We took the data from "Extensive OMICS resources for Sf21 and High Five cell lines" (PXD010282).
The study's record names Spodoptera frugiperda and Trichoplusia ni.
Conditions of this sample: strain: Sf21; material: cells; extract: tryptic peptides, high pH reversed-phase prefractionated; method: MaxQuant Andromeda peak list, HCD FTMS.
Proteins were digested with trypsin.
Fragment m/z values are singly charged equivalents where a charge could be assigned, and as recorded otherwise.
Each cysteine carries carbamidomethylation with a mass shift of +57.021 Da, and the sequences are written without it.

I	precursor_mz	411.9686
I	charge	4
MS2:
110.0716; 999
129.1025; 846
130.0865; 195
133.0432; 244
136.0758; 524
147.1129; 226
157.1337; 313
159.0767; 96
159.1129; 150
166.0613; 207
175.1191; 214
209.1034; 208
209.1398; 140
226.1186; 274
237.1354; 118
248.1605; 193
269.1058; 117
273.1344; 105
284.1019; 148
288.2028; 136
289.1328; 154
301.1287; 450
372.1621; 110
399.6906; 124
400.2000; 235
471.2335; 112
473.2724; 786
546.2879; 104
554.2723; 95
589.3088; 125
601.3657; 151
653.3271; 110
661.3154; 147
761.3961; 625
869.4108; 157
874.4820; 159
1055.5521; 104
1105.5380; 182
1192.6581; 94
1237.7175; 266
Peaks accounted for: 110.07 -> imm H; 129.10 -> y1-H2O+; 130.09 -> y1-NH3+; 133.04 -> imm C(cam); 136.08 -> imm Y; 147.11 -> y1+; 209.10 -> internal HA; 226.12 -> internal PQ; 248.16 -> y2+; 273.13 -> internal YH-CO; 289.13 -> internal CK; 301.13 -> internal YH; 400.20 -> b3+; 471.23 -> b4+; 473.27 -> y4+; 554.27 -> b5-H2O+; 601.37 -> y5+; 761.40 -> y6+; 874.48 -> y7+
First choice: VYHATQAICKPQTK
Estimated confidence: 0.99
Lower-ranked matches: nothing close
Formula: C72H117N21O21S | Theoretical neutral mass: 1643.8454 Da | Intensity explained: 68% | Cleavages seen: 8 of 13 | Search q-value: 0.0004 | Protein: Probable splicing factor, arginine/serine-rich 7 isoform X1 (LOC118266089, A0A2H1VGH1) | Neutral mass: 1643.845 Da | Residues the ladder does not order: V1-H3, T5-A7, P11-Q12